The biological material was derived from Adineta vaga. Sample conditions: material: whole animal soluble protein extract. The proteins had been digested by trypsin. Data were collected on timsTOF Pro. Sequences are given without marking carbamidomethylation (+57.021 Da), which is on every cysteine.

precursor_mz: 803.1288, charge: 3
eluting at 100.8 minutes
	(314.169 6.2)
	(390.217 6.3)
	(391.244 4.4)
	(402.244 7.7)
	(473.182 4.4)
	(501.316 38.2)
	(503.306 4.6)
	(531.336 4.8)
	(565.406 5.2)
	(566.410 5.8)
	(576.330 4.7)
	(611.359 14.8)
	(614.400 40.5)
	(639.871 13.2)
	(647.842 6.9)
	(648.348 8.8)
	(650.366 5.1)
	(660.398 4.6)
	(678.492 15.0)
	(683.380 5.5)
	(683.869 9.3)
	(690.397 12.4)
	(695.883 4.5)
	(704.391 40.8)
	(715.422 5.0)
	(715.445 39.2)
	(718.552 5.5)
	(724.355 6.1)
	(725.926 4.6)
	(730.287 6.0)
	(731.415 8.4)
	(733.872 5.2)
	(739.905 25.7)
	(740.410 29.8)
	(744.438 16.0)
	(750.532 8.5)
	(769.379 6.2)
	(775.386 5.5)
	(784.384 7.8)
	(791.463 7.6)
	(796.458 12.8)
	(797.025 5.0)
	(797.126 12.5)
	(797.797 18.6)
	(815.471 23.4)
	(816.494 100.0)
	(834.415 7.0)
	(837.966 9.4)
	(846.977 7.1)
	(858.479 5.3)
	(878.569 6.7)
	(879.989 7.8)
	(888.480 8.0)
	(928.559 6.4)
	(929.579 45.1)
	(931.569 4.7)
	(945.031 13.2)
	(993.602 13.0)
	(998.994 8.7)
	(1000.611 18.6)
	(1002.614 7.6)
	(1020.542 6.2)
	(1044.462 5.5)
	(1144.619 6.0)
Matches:
1. KPLLIIAEDIDGEALTTLVLNR: tentative, 50%
2. KPLLIIAEDIDGEALTTLVINR: tentative, 50%
Annotated peaks under the best match:
314.169: internal IAE
402.244: y3
501.316: y4
565.406: b5
611.359: b11++
614.400: y5
639.871: b12++
678.492: b6
695.883: b13-NH3++
704.391: b13++
715.445: y6
739.905: b14++
740.410: b14++ iso1
796.458: b15++
797.126: precursor-H2O+++
816.494: y7
837.966: b16-H2O++
846.977: b16++
878.569: b8
888.480: b17-H2O++
929.579: y8
945.031: b18-H2O++
993.602: b9
1000.611: y9